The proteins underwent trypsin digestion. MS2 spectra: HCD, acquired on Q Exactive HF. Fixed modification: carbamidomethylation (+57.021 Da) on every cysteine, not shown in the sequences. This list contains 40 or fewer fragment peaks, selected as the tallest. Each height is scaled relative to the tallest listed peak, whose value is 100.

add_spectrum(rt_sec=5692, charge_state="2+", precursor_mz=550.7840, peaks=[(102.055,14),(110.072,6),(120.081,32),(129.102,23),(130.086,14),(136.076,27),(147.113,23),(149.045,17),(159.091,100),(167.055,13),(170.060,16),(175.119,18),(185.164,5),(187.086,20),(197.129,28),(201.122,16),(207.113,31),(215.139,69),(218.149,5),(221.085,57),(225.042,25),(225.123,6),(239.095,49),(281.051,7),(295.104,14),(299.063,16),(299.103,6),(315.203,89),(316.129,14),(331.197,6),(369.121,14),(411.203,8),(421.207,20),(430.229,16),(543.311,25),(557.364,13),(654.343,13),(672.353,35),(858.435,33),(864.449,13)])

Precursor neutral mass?
The value is 1099.553 Da, the product of (m/z − 1.00728) and 2.

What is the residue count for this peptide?
A total of 9 residues.

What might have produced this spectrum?
  ELWEIDPAK [very high]

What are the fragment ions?
159.091 (imm W), 315.203 (y3), 215.139 (a2), 672.353 (y6), 858.435 (y7), 543.311 (y5), 129.102 (y1-H2O), 147.113 (y1), 421.207 (y7-NH3^2), 430.229 (y4), 201.122 (y2-NH3), 130.086 (y1-NH3), 102.055 (a1), 316.129 (WE internal), 654.343 (y6-H2O), 411.203 (b3-H2O), 225.123 (b2-H2O), 218.149 (y2)

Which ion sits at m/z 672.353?
The signal at m/z 672.353 corresponds to y6, namely the last 6 residues (EIDPAK), charge 1+.

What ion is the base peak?
Identity of m/z 159.091: imm W - the immonium ion of tryptophan.

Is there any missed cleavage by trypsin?
No.